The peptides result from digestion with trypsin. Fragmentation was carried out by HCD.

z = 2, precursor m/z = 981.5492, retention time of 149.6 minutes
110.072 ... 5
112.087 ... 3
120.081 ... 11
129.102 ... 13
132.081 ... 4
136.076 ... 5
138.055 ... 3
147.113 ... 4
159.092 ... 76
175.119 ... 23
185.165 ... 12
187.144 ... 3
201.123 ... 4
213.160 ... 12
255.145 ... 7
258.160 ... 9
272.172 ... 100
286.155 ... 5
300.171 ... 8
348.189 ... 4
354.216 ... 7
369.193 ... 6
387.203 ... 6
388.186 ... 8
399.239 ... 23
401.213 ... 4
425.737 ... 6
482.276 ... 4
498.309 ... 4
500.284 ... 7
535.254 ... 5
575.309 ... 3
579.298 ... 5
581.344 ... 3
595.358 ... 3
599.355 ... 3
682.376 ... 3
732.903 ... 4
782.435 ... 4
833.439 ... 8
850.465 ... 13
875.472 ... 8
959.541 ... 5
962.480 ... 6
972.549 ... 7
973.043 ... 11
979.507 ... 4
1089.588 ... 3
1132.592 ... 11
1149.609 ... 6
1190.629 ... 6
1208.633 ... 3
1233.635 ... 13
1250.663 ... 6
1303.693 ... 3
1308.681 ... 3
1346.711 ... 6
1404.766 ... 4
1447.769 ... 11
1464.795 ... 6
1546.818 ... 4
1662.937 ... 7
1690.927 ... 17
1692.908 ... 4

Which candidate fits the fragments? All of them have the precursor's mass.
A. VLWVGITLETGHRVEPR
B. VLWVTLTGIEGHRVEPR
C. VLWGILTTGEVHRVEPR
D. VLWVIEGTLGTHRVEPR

Which one? B, VLWVTLTGIEGHRVEPR.

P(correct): 99%
Ions assigned:
* 110.072 = imm. H
* 112.087 = imm. R-NH3
* 159.092 = imm. W
* 175.119 = y1
* 185.165 = a2
* 201.123 = int VT
* 213.160 = b2
* 255.145 = y2-NH3
* 258.160 = int WV-CO
* 272.172 = y2
* 286.155 = int WV
* 300.171 = int LW
* 369.193 = int WVT-H2O
* 387.203 = int WVT
* 399.239 = b3
* 401.213 = y3
* 482.276 = y4-H2O
* 498.309 = b4
* 500.284 = y4
* 575.309 = y10 2+
* 581.344 = b5-H2O
* 599.355 = b5
* 682.376 = y12 2+
* 732.903 = y13 2+
* 782.435 = y14 2+
* 833.439 = y7-NH3
* 850.465 = y7
* 875.472 = y15 2+
* 962.480 = y8-NH3
* 972.549 = p-H2O 2+
* 973.043 = p-NH3 2+
* 979.507 = y8
* 1132.592 = y10-NH3
* 1149.609 = y10
* 1233.635 = y11-NH3
* 1250.663 = y11
* 1346.711 = y12-NH3
* 1447.769 = y13-NH3
* 1464.795 = y13
* 1662.937 = a15
* 1690.927 = b15